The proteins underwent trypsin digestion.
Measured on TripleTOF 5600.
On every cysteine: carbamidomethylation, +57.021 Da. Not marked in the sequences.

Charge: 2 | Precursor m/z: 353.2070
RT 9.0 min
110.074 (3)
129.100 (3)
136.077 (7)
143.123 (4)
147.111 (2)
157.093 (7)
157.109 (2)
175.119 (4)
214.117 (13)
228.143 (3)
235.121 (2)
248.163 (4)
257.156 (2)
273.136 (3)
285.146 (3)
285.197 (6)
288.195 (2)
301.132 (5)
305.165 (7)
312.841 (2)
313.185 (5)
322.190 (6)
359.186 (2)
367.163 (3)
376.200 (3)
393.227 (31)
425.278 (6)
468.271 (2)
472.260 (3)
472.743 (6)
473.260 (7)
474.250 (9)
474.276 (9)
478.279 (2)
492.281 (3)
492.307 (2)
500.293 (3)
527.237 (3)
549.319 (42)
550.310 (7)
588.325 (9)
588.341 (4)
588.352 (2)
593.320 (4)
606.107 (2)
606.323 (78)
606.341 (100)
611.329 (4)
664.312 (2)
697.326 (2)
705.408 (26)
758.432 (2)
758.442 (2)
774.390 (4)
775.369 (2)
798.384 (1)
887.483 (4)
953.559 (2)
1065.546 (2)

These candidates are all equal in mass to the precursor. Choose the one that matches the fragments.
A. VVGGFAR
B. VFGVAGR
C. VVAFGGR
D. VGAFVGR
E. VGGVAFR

VGGVAFR, labeled E.

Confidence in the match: 0.99
Annotation: 606.341 y_6, 549.319 y_5, 393.227 y_3, 705.408 p, 214.117 b_3, 305.165 y_2-NH3, 322.190 y_2, 313.185 b_4, 175.119 y_1, 129.100 a_2, 376.200 y_3-NH3, 157.109 y_1-H2O